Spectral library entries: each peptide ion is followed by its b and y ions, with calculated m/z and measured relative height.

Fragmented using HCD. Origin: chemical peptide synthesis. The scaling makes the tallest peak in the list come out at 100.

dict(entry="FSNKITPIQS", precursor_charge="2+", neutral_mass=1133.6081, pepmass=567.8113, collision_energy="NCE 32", mz=[106.050, 234.108, 235.108, 394.719, 444.245, 477.246, 545.293, 590.330, 691.377, 788.430, 900.515, 901.514], I=[13.0, 53.0, 8.0, 38.0, 23.0, 20.0, 22.0, 33.0, 100.0, 17.0, 10.0, 67.0], annotation=["y1", "y2", "b2", "b7 2+", "y4", "b4", "y5", "b5", "b6", "b7", "y8", "b8"])

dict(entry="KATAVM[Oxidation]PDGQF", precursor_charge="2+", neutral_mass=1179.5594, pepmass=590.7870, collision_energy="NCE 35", mz=[166.086, 200.139, 294.145, 301.187, 309.668, 351.166, 372.224, 415.707, 444.218, 466.193, 471.293, 563.246, 618.328, 710.281, 830.408, 887.429, 1015.488], I=[100.0, 14.0, 6.0, 14.0, 16.0, 4.0, 17.0, 4.0, 3.0, 2.0, 67.0, 38.0, 78.0, 5.0, 16.0, 10.0, 13.0], annotation=["y1", "b2", "y2", "b3", "b6 2+", "y3", "b4", "b8 2+", "b9 2+", "y4", "b5", "y5", "b6", "y6", "b8", "b9", "b10"])

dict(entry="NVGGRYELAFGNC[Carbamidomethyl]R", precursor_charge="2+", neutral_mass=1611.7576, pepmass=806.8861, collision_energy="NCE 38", mz=[136.074, 175.119, 214.119, 328.162, 335.150, 449.193, 484.263, 506.214, 643.309, 647.326, 653.282, 671.820, 700.330, 724.320, 749.865, 776.369, 837.404, 889.453, 960.490, 966.446, 1107.558, 1129.510, 1164.580, 1278.623], I=[35.0, 100.0, 59.0, 7.0, 14.0, 13.0, 31.0, 47.0, 8.0, 9.0, 55.0, 9.0, 13.0, 77.0, 8.0, 64.0, 98.0, 24.0, 60.0, 53.0, 19.0, 72.0, 27.0, 34.0], annotation=["Imm-Y", "y1", "b2", "b4", "y2", "y3", "b5", "y4", "y10 2+", "b6", "y5", "y11 2+", "y12 2+", "y6", "y13 2+", "b7", "y7", "b8", "b9", "y8", "b10", "y9", "b11", "b12"])